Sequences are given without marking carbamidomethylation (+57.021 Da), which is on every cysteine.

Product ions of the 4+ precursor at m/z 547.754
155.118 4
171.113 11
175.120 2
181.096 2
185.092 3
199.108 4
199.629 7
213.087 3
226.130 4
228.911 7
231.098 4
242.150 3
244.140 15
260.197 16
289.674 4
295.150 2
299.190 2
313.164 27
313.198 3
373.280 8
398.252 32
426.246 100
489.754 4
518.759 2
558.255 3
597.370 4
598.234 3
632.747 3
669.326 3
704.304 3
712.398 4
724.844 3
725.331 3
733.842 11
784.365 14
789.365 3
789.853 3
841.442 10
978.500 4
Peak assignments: 171.11 -> internal PT-CO, 181.10 -> internal PT-H2O, 199.11 -> internal PT, 213.09 -> internal TE-H2O, 226.13 -> b2-H2O, 231.10 -> internal TE, 244.14 -> b2, 260.20 -> y2, 299.19 -> y5^2, 313.16 -> b3-H3PO4, 373.28 -> y3, 426.25 -> b4-H3PO4, 489.75 -> y8^2, 597.37 -> y5, 669.33 -> y11^2, 712.40 -> y6, 724.84 -> y12-H2O^2, 725.33 -> y12-NH3^2, 733.84 -> y12^2, 784.37 -> y13^2, 841.44 -> y7, 978.50 -> y8
First choice: RSS[Phospho]IPTEETEHEDSHLIK
Confidence in the match: weak
Next best: RS[Phospho]SIPTEETEHEDSHLIK - weak
These differ only in where the modification sits.
Organism: Caenorhabditis elegans
Measured neutral mass: 2186.987 Da

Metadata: The sample under study is from Caenorhabditis elegans. The study asks how C. elegans encodes a learned salt concentration, and seeks neuronal targets of the kinase PKC-1. Neuron-specific proteins were biotinylated by pan-neuronal TurboID and enriched with streptavidin. Total and phosphopeptide profiles were then compared between pkc-1 loss-of-function mutants and worms expressing gain-of-function pkc-1 pan-neuronally, in triplicate. Enzymatic digestion was performed using trypsin. For these measurements the instrument was Q Exactive HF and fragmentation was done by HCD.